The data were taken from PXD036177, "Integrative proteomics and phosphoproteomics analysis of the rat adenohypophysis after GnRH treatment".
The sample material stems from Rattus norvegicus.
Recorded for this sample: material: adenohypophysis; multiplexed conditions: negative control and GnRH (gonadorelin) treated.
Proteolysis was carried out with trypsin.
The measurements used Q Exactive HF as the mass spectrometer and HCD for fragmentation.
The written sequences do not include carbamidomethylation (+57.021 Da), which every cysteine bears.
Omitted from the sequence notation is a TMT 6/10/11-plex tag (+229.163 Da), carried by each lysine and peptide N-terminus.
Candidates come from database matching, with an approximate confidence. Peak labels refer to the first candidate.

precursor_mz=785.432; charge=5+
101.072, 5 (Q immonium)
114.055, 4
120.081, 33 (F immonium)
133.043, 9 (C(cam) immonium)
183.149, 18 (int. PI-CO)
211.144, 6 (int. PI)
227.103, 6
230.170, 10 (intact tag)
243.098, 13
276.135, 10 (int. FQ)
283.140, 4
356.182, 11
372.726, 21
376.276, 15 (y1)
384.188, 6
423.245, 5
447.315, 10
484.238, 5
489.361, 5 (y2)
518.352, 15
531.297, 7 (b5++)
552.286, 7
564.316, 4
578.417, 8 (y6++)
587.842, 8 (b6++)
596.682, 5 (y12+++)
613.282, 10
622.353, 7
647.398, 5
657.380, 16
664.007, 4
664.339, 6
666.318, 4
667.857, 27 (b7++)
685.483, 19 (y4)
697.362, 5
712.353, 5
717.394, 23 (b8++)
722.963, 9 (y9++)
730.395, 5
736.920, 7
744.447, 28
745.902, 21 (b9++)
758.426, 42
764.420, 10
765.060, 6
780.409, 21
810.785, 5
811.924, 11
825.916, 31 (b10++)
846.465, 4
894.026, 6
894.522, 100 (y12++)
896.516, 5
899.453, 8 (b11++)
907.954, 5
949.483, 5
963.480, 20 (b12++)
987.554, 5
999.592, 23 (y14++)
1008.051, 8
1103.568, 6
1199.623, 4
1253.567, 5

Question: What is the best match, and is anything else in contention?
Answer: KTEEDLCVGCFQPIPMDSSDLKPVLK
Confidence in the match: 0.99
Other candidates: -